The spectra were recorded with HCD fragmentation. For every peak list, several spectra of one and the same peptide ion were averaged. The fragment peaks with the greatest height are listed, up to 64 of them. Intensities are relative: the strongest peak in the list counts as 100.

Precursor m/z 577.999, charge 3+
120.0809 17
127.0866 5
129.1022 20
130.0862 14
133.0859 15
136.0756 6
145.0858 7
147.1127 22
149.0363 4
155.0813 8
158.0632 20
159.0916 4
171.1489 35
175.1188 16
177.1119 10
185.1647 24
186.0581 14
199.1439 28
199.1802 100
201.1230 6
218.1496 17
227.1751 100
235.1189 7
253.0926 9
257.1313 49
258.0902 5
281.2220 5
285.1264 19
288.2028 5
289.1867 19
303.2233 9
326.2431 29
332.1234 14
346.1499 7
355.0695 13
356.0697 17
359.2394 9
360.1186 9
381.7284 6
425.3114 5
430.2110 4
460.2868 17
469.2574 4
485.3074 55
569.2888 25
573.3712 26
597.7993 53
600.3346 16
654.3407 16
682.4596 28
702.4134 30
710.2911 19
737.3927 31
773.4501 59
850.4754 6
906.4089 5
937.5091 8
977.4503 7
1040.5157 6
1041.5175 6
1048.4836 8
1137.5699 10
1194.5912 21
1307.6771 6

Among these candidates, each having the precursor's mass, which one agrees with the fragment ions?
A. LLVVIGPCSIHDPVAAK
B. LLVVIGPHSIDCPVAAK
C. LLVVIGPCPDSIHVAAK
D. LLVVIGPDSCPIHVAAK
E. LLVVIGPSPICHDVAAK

A: LLVVIGPCSIHDPVAAK.

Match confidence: 99%
Fragment ions:
147.11 → y(1)
218.15 → y(2)
289.19 → y(3)
485.31 → y(5)
600.33 → y(6)
737.39 → y(7)
850.48 → y(8)
937.51 → y(9)
469.26 → y(9)++
1040.52 → y(10)
1137.57 → y(11)
569.29 → y(11)++
1194.59 → y(12)
597.80 → y(12)++
1307.68 → y(13)
654.34 → y(13)++
227.18 → b(2)
326.24 → b(3)
425.31 → b(4)
129.10 → y(1)-H2O
130.09 → y(1)-NH3
201.12 → y(2)-NH3
199.18 → a(2)
127.09 → int(GP-CO)
155.08 → int(GP)
171.15 → int(VV-CO)
199.14 → int(VV)
253.09 → int(HD)
258.09 → int(GPC)
1041.52 → y(10) M+1